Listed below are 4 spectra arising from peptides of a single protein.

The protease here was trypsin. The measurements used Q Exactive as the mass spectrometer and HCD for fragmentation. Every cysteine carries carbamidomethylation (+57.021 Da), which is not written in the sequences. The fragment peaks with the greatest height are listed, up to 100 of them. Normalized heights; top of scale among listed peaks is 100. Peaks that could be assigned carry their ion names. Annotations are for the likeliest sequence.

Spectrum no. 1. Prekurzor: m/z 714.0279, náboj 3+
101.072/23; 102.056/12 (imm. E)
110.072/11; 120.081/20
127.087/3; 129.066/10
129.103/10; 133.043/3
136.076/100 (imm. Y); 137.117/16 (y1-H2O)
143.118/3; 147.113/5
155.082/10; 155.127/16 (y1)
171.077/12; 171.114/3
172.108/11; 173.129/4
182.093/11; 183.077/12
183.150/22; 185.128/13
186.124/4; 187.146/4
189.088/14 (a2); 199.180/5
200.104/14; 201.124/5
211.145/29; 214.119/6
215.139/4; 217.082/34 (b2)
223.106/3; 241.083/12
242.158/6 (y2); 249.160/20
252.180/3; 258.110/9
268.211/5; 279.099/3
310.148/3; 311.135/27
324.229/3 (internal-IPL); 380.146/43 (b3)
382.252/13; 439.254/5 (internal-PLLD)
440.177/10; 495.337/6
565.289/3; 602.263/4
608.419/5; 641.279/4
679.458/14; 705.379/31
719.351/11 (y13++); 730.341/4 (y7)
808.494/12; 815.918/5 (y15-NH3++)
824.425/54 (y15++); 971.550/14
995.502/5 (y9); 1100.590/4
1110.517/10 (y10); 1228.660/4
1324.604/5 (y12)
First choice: TDYIPLLDVDEK(+8.01)TGNSESK(+8.01) [near certain, 99%]

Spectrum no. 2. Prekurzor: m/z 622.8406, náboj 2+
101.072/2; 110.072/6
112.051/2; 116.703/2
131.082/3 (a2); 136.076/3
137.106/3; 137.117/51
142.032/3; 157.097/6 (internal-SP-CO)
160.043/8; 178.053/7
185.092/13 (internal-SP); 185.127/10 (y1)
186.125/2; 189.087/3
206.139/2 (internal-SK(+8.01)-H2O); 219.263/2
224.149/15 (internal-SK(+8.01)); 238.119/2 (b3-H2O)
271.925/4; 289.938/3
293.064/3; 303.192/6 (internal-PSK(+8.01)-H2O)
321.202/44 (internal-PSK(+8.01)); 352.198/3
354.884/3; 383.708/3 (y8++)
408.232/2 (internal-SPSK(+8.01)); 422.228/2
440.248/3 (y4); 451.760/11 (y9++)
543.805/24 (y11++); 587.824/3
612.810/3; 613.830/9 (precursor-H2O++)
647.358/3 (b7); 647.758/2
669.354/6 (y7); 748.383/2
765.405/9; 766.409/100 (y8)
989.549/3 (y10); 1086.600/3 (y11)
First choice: ASPSK(+8.01)PASAPASR(+10.01) [near certain, 99%]

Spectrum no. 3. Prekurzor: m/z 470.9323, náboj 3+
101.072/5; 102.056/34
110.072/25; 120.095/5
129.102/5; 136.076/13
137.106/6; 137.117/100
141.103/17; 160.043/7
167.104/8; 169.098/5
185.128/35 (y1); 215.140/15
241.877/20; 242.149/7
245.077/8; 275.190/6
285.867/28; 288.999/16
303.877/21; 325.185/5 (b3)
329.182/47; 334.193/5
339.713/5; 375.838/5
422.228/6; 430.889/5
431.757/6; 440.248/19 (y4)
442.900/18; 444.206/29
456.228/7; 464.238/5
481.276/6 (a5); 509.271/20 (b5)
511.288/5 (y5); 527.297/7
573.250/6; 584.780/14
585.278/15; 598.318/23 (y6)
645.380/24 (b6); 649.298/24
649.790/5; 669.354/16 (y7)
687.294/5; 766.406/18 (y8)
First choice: R(+10.01)ASPSK(+8.01)PASAPASR(+10.01) [near certain, 99%]

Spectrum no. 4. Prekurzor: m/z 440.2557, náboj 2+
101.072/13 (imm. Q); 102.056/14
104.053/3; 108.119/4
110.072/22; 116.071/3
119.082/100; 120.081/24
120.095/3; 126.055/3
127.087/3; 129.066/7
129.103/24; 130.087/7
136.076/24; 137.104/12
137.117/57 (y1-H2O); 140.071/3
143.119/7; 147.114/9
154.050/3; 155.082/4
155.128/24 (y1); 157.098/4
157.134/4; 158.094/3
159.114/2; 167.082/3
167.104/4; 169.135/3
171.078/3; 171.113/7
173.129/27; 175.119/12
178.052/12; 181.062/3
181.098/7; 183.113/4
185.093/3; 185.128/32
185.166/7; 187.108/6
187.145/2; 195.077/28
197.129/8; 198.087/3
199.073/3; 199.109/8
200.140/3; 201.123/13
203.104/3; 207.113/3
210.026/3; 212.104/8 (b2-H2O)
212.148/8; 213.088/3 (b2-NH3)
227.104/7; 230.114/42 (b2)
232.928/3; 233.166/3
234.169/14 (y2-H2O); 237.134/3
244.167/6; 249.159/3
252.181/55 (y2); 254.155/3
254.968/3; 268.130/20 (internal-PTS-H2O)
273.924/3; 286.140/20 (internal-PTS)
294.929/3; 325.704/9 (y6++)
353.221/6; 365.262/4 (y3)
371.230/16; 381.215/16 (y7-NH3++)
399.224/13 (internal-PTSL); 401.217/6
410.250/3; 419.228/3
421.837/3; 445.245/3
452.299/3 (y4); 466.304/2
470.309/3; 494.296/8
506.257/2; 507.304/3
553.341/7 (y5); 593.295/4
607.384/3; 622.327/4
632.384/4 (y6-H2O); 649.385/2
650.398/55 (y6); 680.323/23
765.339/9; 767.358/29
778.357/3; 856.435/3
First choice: TQPTSLPK(+8.01) [near certain, 99%]

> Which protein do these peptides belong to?
Microtubule-associated protein 4 (MAP4, P27816, Homo sapiens).

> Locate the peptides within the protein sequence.
TDYIPLLDVDEKTGNSESK (45-63), TQPTSLPK (719-726), RASPSKPASAPASR (785-798), ASPSKPASAPASR (786-798).

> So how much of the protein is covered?
The coverage comes to 41 of 1152 residues, or 4%.